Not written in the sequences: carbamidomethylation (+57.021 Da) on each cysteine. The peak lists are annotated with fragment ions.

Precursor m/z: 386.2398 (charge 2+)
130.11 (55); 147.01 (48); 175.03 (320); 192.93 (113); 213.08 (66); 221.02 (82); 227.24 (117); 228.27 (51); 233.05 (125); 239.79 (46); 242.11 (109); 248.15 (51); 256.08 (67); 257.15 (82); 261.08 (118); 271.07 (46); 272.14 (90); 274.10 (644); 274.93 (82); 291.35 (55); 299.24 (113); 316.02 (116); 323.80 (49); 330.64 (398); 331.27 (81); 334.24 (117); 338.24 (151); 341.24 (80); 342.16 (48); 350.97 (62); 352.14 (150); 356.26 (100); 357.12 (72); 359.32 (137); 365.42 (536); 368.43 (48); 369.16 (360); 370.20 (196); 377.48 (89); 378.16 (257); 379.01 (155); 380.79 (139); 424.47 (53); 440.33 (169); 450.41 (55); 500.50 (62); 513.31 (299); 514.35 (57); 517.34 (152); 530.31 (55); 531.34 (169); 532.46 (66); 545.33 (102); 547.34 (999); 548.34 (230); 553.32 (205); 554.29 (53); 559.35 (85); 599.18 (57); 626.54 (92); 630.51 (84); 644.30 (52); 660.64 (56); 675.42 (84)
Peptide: unidentified
Observed mass: 770.465 Da

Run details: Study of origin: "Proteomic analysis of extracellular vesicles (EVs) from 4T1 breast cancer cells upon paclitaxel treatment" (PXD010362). The sample originates from Mus musculus. Sample conditions: strain: 4T1; material: extracellular vesicles; treatment: paclitaxel; time: 72 h; medium: EV-depleted medium with 5% FBS. The data come from LTQ Orbitrap Elite. Fragment tolerance: 0.5 m/z.